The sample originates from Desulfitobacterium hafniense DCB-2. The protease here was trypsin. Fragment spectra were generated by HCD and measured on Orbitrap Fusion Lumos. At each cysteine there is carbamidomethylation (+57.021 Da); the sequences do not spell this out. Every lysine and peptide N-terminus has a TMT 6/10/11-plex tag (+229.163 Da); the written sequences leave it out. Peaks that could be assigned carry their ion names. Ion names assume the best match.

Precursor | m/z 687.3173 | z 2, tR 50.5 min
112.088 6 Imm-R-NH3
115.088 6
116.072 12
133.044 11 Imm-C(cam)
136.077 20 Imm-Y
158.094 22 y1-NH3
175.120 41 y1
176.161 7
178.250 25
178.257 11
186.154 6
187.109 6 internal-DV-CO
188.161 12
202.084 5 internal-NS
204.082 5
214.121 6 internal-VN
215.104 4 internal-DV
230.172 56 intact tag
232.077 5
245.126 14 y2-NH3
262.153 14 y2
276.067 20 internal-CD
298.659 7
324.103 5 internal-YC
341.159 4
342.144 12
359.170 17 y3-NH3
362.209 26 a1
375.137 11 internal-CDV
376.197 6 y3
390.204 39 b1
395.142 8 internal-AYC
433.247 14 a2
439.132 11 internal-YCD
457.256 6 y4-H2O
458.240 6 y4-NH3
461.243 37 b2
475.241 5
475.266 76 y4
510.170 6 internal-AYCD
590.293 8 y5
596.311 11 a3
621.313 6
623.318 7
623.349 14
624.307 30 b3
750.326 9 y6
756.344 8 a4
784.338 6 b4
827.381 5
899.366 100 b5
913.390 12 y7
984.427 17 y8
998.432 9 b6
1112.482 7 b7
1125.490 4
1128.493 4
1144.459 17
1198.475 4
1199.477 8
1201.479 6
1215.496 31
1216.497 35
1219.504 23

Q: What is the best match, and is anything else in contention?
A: CAYCDVNSR
How sure: 99%
Runners-up: none found

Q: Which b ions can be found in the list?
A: b1, b2, b3, b4, b5, b6 and b7.

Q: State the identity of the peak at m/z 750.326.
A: m/z 750.326 represents y6, namely the last 6 residues (CDVNSR), charge 1+.

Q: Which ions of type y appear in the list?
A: y1, y2, y3, y4, y5, y6, y7 and y8.

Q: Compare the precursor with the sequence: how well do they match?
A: m/z calculated: 687.3106. Resulting error: +9.7 ppm.